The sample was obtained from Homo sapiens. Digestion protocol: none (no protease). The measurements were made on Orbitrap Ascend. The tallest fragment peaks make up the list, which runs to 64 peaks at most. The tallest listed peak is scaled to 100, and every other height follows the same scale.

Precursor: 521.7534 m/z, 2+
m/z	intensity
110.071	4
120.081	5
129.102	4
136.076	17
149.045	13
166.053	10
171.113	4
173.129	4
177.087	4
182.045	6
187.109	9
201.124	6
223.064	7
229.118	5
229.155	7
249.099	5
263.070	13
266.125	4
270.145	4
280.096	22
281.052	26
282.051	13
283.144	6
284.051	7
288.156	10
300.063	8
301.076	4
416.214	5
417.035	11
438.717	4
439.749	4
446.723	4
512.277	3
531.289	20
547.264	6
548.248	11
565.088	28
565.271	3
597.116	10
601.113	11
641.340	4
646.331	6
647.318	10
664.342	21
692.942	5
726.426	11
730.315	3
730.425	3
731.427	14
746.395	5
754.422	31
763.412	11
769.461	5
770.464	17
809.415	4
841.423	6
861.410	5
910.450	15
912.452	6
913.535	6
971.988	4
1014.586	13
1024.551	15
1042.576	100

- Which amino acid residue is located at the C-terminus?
  Methionine [M].

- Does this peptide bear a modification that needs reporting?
  Yes. To be listed: oxidation on M9.

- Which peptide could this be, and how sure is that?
  QHALDVVNM[Oxidation]
Confidence in the match: secure

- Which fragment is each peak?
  {"H immonium": 110.071, "y1": 166.053, "b2-NH3": 249.099, "y2-NH3": 263.070, "b2": 266.125, "y2": 280.096, "b5(2+)": 283.144, "b5-H2O": 547.264, "b5-NH3": 548.248, "b5": 565.271, "b6-H2O": 646.331, "b6-NH3": 647.318, "b6": 664.342, "b7": 763.412}

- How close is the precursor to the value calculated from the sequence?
  Using the theoretical m/z of 521.7529, one obtains an error of +0.9 ppm.

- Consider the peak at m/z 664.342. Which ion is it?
  At m/z 664.342: b6, corresponding to the first 6 residues (QHALDV), charge 1+.

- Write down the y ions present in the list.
  y1 and y2.